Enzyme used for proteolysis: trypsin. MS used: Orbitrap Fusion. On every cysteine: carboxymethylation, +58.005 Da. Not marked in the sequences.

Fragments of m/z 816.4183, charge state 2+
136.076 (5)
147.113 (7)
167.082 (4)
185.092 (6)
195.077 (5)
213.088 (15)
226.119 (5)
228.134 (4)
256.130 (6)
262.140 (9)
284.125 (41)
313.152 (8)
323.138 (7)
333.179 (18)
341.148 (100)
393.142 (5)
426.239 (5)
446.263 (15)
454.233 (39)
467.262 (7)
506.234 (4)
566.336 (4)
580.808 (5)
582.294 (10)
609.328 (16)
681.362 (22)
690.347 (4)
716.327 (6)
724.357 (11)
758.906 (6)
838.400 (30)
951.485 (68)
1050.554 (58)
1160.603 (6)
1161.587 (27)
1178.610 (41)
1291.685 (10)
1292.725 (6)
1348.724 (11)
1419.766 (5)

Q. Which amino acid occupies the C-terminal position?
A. That is lysine (K).

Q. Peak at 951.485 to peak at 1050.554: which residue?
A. The spacing comes out at 99.069. That corresponds to valine (V), residue mass 99.068.

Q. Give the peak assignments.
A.
147.113,y1
262.140,y2
333.179,y3
446.263,y4
609.328,y5
724.357,y6
838.400,y7
951.485,y8
1050.554,y9
1178.610,y10
1291.685,y11
1348.724,y12
1419.766,y13
758.906,y14++
213.088,b2
284.125,b3
341.148,b4
454.233,b5
582.294,b6
681.362,b7
1160.603,y10-H2O
1161.587,y10-NH3
580.808,y10-H2O++
195.077,b2-H2O
323.138,b4-H2O
185.092,a2
256.130,a3
313.152,a4
426.239,a5
226.119,int(PAG)
228.134,int(QV)
393.142,int(NDY)
467.262,int(PAGLQ)
566.336,int(PAGLQV)
136.076,imm. Y

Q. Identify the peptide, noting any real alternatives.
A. [Formyl]-SPAGLQVLNDYLADK
Posterior probability: 85%
Could also be: nothing close